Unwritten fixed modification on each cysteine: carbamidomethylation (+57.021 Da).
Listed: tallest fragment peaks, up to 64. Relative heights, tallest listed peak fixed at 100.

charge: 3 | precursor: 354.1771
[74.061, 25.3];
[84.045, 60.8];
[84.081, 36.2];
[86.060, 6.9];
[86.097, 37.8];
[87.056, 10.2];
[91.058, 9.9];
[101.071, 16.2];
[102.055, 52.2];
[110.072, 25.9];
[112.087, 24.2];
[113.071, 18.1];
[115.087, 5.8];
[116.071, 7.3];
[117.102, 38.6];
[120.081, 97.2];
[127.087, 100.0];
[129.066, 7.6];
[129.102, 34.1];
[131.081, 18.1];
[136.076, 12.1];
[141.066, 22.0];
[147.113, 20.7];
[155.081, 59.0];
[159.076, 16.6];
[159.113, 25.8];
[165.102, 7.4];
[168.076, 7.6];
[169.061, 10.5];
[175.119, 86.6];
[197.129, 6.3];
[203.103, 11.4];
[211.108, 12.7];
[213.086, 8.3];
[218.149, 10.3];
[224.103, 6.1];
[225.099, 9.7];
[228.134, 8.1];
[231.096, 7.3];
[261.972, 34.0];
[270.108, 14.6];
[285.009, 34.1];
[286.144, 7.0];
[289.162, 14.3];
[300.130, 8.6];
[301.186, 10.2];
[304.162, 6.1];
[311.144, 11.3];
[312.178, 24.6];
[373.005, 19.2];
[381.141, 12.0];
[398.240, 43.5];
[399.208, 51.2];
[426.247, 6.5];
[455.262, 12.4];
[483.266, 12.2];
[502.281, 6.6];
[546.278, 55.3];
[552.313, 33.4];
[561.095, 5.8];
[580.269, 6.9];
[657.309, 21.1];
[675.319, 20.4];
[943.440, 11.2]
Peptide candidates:
#1 VQGTEFSHR 99%
Modifications: none; Chemical formula: C45H69N15O15; Theoretical neutral mass: 1059.5098 Da; Error: -0.3 ppm; Share of listed intensity explained: 41%; Bonds covered: 6 of 8; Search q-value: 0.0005; Source protein: Apolipoprotein B (APOB, A0A8I3S4D1); Protein positions: 1854-1862; Precursor neutral mass: 1059.509 Da; Residues whose order the peaks leave open: V1-Q2, G3-T4
Identified fragments:
[74.061, 25.3] [T immonium];
[84.045, 60.8] [E-H2O immonium];
[84.081, 36.2] [unassigned];
[86.060, 6.9] [unassigned];
[86.097, 37.8] [unassigned];
[87.056, 10.2] [unassigned];
[91.058, 9.9] [unassigned];
[101.071, 16.2] [Q immonium];
[102.055, 52.2] [E immonium];
[110.072, 25.9] [H immonium];
[112.087, 24.2] [R-NH3 immonium];
[113.071, 18.1] [unassigned];
[115.087, 5.8] [unassigned];
[116.071, 7.3] [unassigned];
[117.102, 38.6] [unassigned];
[120.081, 97.2] [F immonium];
[127.087, 100.0] [unassigned];
[129.066, 7.6] [unassigned];
[129.102, 34.1] [unassigned];
[131.081, 18.1] [unassigned];
[136.076, 12.1] [unassigned];
[141.066, 22.0] [unassigned];
[147.113, 20.7] [unassigned];
[155.081, 59.0] [unassigned];
[159.076, 16.6] [unassigned];
[159.113, 25.8] [unassigned];
[165.102, 7.4] [unassigned];
[168.076, 7.6] [unassigned];
[169.061, 10.5] [unassigned];
[175.119, 86.6] [y1];
[197.129, 6.3] [unassigned];
[203.103, 11.4] [unassigned];
[211.108, 12.7] [b2-NH3];
[213.086, 8.3] [unassigned];
[218.149, 10.3] [unassigned];
[224.103, 6.1] [unassigned];
[225.099, 9.7] [unassigned];
[228.134, 8.1] [b2];
[231.096, 7.3] [unassigned];
[261.972, 34.0] [unassigned];
[270.108, 14.6] [unassigned];
[285.009, 34.1] [unassigned];
[286.144, 7.0] [unassigned];
[289.162, 14.3] [unassigned];
[300.130, 8.6] [unassigned];
[301.186, 10.2] [unassigned];
[304.162, 6.1] [unassigned];
[311.144, 11.3] [unassigned];
[312.178, 24.6] [y2];
[373.005, 19.2] [unassigned];
[381.141, 12.0] [unassigned];
[398.240, 43.5] [unassigned];
[399.208, 51.2] [y3];
[426.247, 6.5] [unassigned];
[455.262, 12.4] [unassigned];
[483.266, 12.2] [unassigned];
[502.281, 6.6] [unassigned];
[546.278, 55.3] [y4];
[552.313, 33.4] [unassigned];
[561.095, 5.8] [unassigned];
[580.269, 6.9] [unassigned];
[657.309, 21.1] [y5-H2O];
[675.319, 20.4] [y5];
[943.440, 11.2] [y8-H2O]

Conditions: The sample was sourced from Canis lupus familiaris. enzyme=trypsin. Data acquired on Q Exactive Plus.